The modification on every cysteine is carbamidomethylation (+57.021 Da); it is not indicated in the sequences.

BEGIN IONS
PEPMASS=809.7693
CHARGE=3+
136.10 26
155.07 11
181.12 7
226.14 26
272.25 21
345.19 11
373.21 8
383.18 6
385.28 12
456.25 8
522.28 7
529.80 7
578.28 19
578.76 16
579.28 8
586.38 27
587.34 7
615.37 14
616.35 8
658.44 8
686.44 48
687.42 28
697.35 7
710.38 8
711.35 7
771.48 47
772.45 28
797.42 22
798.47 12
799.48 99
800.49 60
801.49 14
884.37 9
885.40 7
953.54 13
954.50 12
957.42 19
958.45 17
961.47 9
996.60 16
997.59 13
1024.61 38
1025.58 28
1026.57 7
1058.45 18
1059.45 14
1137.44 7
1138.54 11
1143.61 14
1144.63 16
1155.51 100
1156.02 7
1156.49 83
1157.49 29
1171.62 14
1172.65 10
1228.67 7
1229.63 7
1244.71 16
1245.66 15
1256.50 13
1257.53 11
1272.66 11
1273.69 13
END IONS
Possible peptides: {"RVVLFALPGAFTPTCSSTHLPR": 0.99}
Modified residues: only the fixed ones | Mass error: -1.3 ppm | Explained intensity: 60% | Cleavages seen: 13 of 21 | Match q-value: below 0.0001 | Taxon: Trichodesmium erythraeum | Precursor neutral mass: 2426.286 Da
Fragment matches: 272.25 y2; 385.28 y3; 522.28 y4; 710.38 y6; 797.42 y7; 957.42 y8; 1058.45 y9; 529.80 y9(2+); 1155.51 y10; 1256.50 y11; 615.37 b5; 686.44 b6; 799.48 b7; 1024.61 b10; 1171.62 b11; 586.38 b11(2+); 1272.66 b12; 1137.44 y10-18; 1138.54 y10-17; 658.44 a6; 771.48 a7; 996.60 a10; 953.54 b9 or b18(2+); 687.42 b6 13C; 798.47 y7 13C; 800.49 b7 13C; 1025.58 b10 13C; 1059.45 y9 13C; 1172.65 b11 13C; 1257.53 y11 13C

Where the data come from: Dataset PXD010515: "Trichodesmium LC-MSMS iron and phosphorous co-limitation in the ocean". The sample originates from Trichodesmium erythraeum IMS101. Experimental condition: strain: IMS101. The digest was prepared with trypsin. Instrument = Orbitrap Fusion. Fragments were measured at unit resolution, so match them within 0.5 m/z.